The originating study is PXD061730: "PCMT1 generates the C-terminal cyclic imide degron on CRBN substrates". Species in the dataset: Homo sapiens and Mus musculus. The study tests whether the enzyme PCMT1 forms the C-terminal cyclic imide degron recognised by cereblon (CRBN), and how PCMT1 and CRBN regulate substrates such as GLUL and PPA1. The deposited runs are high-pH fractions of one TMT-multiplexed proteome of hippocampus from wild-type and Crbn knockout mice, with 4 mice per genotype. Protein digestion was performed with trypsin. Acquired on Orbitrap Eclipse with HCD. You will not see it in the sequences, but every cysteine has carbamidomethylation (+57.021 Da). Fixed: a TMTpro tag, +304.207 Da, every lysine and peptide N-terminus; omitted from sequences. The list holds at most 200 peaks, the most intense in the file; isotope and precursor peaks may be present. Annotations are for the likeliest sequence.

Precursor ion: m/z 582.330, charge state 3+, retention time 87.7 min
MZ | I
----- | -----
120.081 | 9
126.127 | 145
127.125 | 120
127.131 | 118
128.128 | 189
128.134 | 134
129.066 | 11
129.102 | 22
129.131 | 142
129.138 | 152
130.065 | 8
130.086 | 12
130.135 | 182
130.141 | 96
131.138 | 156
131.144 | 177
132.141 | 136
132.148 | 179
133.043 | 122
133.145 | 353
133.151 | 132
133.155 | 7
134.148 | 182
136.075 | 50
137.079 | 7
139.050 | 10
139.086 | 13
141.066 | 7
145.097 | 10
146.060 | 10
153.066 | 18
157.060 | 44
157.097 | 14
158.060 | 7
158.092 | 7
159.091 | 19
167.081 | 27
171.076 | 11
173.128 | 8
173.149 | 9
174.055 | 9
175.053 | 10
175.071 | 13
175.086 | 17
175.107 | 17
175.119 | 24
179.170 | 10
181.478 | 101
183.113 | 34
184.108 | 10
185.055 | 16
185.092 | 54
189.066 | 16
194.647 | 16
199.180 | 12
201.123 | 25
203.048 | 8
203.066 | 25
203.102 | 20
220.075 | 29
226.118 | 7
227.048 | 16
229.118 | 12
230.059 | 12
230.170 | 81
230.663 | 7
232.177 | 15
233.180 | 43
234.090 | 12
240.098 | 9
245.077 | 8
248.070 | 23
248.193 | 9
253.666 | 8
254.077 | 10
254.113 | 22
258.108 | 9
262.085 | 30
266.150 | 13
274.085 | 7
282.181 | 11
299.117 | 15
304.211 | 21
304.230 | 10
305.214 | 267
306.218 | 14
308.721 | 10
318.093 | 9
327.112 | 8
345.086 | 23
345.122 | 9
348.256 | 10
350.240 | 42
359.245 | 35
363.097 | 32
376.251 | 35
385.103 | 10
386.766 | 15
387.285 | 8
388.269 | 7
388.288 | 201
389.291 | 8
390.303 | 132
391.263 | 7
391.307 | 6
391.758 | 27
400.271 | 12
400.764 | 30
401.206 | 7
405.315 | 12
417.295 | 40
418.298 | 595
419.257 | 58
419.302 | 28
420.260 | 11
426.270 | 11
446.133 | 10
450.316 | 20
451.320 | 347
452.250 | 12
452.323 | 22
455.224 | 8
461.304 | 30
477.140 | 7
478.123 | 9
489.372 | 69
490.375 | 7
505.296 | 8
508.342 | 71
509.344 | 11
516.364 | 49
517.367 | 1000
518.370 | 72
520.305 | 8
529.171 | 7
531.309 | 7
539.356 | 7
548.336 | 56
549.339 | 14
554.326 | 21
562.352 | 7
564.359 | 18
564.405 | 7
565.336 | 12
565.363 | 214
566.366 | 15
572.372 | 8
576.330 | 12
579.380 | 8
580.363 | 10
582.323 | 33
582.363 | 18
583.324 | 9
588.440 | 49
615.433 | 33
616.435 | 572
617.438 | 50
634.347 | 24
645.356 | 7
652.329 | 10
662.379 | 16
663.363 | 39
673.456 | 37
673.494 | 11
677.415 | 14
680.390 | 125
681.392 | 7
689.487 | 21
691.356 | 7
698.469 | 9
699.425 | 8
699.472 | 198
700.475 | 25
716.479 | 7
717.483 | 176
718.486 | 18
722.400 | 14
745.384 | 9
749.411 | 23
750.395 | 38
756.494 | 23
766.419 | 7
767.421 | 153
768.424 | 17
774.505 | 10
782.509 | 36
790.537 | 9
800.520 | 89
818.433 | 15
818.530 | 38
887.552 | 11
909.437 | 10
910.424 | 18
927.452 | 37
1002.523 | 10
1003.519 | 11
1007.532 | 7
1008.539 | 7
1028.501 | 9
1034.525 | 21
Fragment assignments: 517.367 (b2) | 418.298 (b1) | 616.435 (b3) | 133.145 (reporter) | 451.320 (y1) | 305.214 (whole tag) | 565.363 (y2) | 699.472 (b4-H2O) | 128.128 (reporter) | 134.148 (reporter) | 130.135 (reporter) | 132.148 (reporter) | 131.144 (reporter) | 717.483 (b4) | 131.138 (reporter) | 767.421 (y4) | 129.138 (reporter) | 126.127 (reporter) | 129.131 (reporter) | 132.141 (reporter) | 128.134 (reporter) | 390.303 (a1) | 133.151 (reporter) | 680.390 (y3) | 133.043 (imm(C(cam))) | 127.125 (reporter) | 127.131 (reporter) | 130.141 (reporter) | 800.520 (b5-H2O) | 518.370 (b2 13C) | 489.372 (a2) | 548.336 (y2-NH3) | 185.092 (internal TT-H2O) | 617.438 (b3 13C) | 588.440 (a3) | 663.363 (y3-NH3) | 818.530 (b5) | 750.395 (y4-NH3) | 927.452 (y5) | 183.113 (internal VT-H2O) | 363.097 (internal CSD) | 262.085 (internal TC) | 220.075 (internal CS-CO) | 419.302 (b1 13C) | 201.123 (internal VT) | 203.066 (internal SD) | 700.475 (b4-H2O 13C) | 248.070 (internal CS) | 345.086 (internal CSD-H2O) | 749.411 (y4-H2O) | 452.323 (y1 13C) | 689.487 (a4) | 203.102 (internal TT) | 718.486 (b4 13C) | 910.424 (y5-NH3) | 768.424 (y4 13C) | 175.107 (internal TT-CO) | 662.379 (y3-H2O) | 185.055 (internal SD-H2O) | 566.366 (y2 13C) | 306.218 (whole tag 13C) | 549.339 (y2-NH3 13C) | 175.071 (internal SD-CO) | 576.330 (parent-H2O 3+) | 230.059 (internal CS-H2O) | 234.090 (internal TC-CO) | 909.437 (y5-H2O) | 1028.501 (y6) | 790.537 (a5) | 173.128 (internal VT-CO) | 455.224 (y5-H2O 2+) | 490.375 (a2 13C) | 477.140 (internal CSDN) | 133.155 (reporter) | 681.392 (y3 13C) | 391.307 (a1 13C)
Possible identities:
#1 LVVTTCSDNK (prob. 0.99)
PTMs: only the fixed ones
Chemical formula: C62[13C]14H131N15[15N]4O24S
Calculated mass: 1743.9686 Da
Intensity explained: 77%
Bonds covered: 9 of 9
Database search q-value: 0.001
Termini: one end was not made by the enzyme